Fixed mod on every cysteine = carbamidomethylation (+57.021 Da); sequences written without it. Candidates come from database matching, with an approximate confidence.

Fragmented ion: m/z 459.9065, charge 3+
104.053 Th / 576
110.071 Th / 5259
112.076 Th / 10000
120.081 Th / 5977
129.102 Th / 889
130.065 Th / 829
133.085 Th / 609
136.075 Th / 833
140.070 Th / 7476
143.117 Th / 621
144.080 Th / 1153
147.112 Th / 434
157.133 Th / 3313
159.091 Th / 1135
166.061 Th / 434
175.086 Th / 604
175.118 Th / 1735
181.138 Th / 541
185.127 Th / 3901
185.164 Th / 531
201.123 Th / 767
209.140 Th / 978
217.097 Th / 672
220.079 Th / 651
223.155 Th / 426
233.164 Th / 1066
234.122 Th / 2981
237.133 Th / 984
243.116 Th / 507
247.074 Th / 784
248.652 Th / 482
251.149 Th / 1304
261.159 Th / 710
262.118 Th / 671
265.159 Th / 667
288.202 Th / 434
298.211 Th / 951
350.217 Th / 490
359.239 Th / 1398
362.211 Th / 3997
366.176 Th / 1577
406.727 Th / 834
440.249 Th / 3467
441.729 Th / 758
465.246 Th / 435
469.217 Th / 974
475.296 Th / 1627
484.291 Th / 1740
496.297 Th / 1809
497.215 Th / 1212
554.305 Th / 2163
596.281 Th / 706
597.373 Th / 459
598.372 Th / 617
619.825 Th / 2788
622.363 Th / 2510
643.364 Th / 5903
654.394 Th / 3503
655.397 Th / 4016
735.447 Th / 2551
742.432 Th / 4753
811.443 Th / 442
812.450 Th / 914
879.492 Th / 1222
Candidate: [Acetyl]-PMDLHVFHALR
Confidence: 0.99
Modifications: acetylation on the N-terminus; Calculated mass: 1376.7023 Da; Precursor error: -3.4 ppm; Bond coverage: 9 of 10; From protein: Prolow-density lipoprotein receptor-related protein 1 (LRP1, Q07954); Protein's organism: Homo sapiens; Measured neutral mass: 1376.698 Da; Stretches of unproven order: D3-L4
Peak identities:
* 175.118 = y1
* 288.202 = y2
* 359.239 = y3
* 496.297 = y4
* 248.652 = y4++
* 643.364 = y5
* 742.432 = y6
* 879.492 = y7
* 440.249 = y7++
* 554.305 = y9++
* 619.825 = y10++
* 140.070 = b1
* 112.076 = a1
* 243.116 = a2
* 157.133 = int. AL-CO
* 185.127 = int. AL
* 209.140 = int. HV-CO
* 223.155 = int. LH-CO
* 237.133 = int. HV
* 247.074 = int. MD
* 251.149 = int. LH
* 350.217 = int. LHV
* 366.176 = int. DLH
* 465.246 = int. DLHV
* 497.215 = int. MDLH
* 104.053 = imm(M)
* 110.071 = imm(H)
* 120.081 = imm(F)

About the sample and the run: Source organism: Homo sapiens. Recorded for this sample: material: cultured cells; method: SILAC triplex (light, medium, heavy), Q Exactive HCD DDA; mixed cell types: embryonic stem cells, embryonic stem cell-derived MSC, bone marrow-derived MSC; extract: cytosolic protein fraction; fraction: 10. Proteins were subjected to digestion with trypsin. The technique used to fragment the peptides was HCD.